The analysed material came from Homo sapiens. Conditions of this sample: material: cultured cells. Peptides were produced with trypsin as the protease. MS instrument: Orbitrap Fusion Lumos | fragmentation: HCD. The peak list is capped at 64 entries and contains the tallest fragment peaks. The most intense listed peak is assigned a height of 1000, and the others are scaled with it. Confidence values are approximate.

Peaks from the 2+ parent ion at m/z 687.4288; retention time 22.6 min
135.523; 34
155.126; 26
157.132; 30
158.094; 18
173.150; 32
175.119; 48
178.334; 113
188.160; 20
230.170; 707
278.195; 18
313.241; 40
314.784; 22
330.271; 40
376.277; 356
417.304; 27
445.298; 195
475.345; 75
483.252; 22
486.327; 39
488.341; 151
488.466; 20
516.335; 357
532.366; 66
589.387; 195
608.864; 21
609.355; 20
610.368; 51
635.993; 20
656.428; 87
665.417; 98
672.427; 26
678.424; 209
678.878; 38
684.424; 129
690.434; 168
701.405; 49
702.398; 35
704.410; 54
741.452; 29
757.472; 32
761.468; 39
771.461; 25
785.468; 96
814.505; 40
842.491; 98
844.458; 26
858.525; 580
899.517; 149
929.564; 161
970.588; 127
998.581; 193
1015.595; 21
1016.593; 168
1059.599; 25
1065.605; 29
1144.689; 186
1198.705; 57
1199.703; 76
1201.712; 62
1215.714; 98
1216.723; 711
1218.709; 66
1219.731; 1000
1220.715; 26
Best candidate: K(tmt)SAPATGGVK(tmt)
Est. probability: 95%
Modified residues: a TMT 6/10/11-plex tag on K1 and a TMT 6/10/11-plex tag on K10
Calculated monoisotopic mass: 1372.8444 Da
Precursor mass error: -1.0 ppm
Bond coverage: 9 of 9
Ions assigned:
y1	376.277
y2	475.345
y3	532.366
y4	589.387
y5	690.434
y6	761.468
y7	858.525
y8	929.564
y9	1016.593
b2	445.298
b3	516.335
b5	684.424
b6	785.468
b7	842.491
b8	899.517
b9	998.581
y5-H2O	672.427
a1	330.271
a2	417.304
a3	488.341
a5	656.428
a6	757.472
a9	970.588
prec-H2O++	678.424
cleaved tag	230.170